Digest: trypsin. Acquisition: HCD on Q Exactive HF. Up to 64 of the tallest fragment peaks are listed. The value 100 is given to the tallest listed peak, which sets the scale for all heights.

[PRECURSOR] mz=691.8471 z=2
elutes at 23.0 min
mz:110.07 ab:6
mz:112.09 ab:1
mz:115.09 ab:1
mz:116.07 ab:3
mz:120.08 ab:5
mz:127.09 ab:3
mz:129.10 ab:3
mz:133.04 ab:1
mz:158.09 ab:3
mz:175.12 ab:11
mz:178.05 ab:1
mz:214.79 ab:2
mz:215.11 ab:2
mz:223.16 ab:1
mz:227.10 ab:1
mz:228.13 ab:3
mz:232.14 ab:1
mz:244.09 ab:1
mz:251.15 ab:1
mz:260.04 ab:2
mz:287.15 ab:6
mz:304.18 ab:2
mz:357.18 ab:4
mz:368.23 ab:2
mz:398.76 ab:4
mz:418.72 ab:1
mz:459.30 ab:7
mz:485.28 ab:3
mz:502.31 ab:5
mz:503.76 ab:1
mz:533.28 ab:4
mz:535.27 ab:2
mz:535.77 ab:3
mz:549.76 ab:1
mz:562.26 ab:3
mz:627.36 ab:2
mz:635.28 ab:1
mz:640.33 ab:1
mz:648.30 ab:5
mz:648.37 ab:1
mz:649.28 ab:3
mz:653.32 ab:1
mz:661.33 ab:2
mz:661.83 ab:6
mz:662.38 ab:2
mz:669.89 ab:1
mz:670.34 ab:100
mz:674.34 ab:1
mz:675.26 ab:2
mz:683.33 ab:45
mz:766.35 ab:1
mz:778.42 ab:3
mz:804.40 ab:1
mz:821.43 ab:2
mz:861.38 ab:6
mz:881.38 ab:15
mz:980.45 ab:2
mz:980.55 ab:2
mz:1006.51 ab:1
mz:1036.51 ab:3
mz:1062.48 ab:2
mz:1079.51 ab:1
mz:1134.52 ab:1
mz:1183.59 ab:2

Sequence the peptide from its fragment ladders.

The precursor appears at m/z 691.8471 with charge 2+; its neutral mass is 1381.680 Da.

The y series goes from the C-terminus, and its starting value is water plus a proton (19.018):
y1 175.12: +156.10 = R
y2 232.14: +57.02 = G
y? 502.31: +270.17 = a gap (residues unknown)
y? 821.43: +319.12 = a gap (residues unknown)
y? 1079.51: +258.08 = maybe E + E
From the last y ion to the intact peptide (MH+): 303.18 = a mass that would fit F + R

b ions read from the N-terminal end; the starting point is a proton (1.007):
b2 304.18: +303.17 = a mass that would fit F + R
b4 562.26: +258.08 = maybe E + E
b6 766.35: +204.09 = a mass that would fit F + G
b7 881.38: +115.03 = D
b8 980.45: +99.07 = V
The last b ion falls 384.23 short of MH+ minus water, which corresponds to a gap (residues unknown)

From b 980.45, y 232.14 and the neutral mass: 171.10 = K(+43.01)

The steps fix {303.17}{258.08}{204.09}DVK(+43.01)GR, where a mass stands for residues that they leave open.

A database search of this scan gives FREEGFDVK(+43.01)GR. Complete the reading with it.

303.17 = FR (calculated 303.170)
258.08 = EE (calculated 258.085)
204.09 = GF (calculated 204.090)
Total: 1381.674 Da calculated, 1381.680 Da from the precursor.

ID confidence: probable
Assigned peaks:
* 112.09 = imm. R-NH3
* 120.08 = imm. F
* 158.09 = y1-NH3
* 175.12 = y1
* 215.11 = y2-NH3
* 232.14 = y2
* 287.15 = b2-NH3
* 304.18 = b2
* 485.28 = y4-NH3
* 502.31 = y4
* 562.26 = b4
* 683.33 = prec-NH3^2
* 766.35 = b6
* 804.40 = y7-NH3
* 821.43 = y7
* 881.38 = b7
* 980.45 = b8
* 1062.48 = y9-NH3
* 1079.51 = y9
* 1134.52 = b9-NH3